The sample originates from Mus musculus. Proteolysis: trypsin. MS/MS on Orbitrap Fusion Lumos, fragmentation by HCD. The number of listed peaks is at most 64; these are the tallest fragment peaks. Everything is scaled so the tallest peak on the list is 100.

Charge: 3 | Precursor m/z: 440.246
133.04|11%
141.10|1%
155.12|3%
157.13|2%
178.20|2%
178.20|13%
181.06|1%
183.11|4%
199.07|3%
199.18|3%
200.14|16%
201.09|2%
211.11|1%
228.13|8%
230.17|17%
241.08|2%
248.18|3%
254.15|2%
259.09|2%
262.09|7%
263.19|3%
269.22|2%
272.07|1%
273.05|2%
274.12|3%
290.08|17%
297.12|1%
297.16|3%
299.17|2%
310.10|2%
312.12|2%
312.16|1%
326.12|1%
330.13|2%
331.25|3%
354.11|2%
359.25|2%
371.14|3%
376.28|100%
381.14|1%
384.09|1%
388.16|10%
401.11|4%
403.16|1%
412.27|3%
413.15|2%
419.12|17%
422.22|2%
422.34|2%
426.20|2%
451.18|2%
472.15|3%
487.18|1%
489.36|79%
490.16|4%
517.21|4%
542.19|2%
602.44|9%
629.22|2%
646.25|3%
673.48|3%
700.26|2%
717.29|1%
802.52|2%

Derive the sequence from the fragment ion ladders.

Precursor neutral mass is 1317.716 Da (m/z 440.246, charge state 3+).

Here is the y series, read from the C-terminus and starting from water plus a proton (19.018):
y1 376.28: +357.26 = K(+229.16)
y2 489.36: +113.08 = L/I
y3 602.44: +113.08 = L/I
y4 673.48: +71.04 = A
y5 802.52: +129.04 = E
Delta (MH+ - last y): 516.20 = residues not identified by this step

b fragments, read from the N-terminus, starting with one proton (1.007):
b2 228.13: +227.12 = tentatively A + R, or L/I + N, or Q + V, order unknown
b3 388.16: +160.03 = C(+57.02)
b4 517.21: +129.05 = E
b5 646.25: +129.04 = E
b6 717.29: +71.04 = A
From: last b ion; to: whole peptide (MH+ - H2O); difference: 583.42 = residues not identified by this step

The steps fix [gap 227.12]C(+57.02)EEALLK(+229.16), where a mass stands for residues that they leave open. I and L are not distinguished.

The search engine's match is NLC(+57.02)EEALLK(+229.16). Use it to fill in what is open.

227.12: NL, 227.127 by calculation
Whole peptide: calculated 1317.717 Da, measured 1317.716.

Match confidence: 0.99
Peaks accounted for:
m/z 376.28: y_1
m/z 489.36: y_2
m/z 230.17: intact tag
m/z 290.08: internal-C(+57.02)E
m/z 419.12: internal-C(+57.02)EE
m/z 200.14: a_2
m/z 133.04: imm(C(cam))
m/z 388.16: b_3
m/z 602.44: y_3
m/z 228.13: b_2
m/z 262.09: internal-C(+57.02)E-CO
m/z 490.16: internal-C(+57.02)EEA
m/z 401.11: internal-C(+57.02)EE-H2O
m/z 517.21: b_4
m/z 646.25: b_5
m/z 371.14: b_3-NH3
m/z 673.48: y_4
m/z 274.12: internal-LC(+57.02)
m/z 241.08: internal-EE-H2O
m/z 359.25: y_1-NH3
m/z 330.13: internal-EEA
m/z 201.09: internal-EA
m/z 259.09: internal-EE
m/z 312.12: internal-EEA-H2O
m/z 629.22: b_5-NH3
m/z 802.52: y_5
m/z 700.26: b_6-NH3
m/z 403.16: internal-LC(+57.02)E
m/z 211.11: b_2-NH3
m/z 717.29: b_6
m/z 272.07: internal-C(+57.02)E-H2O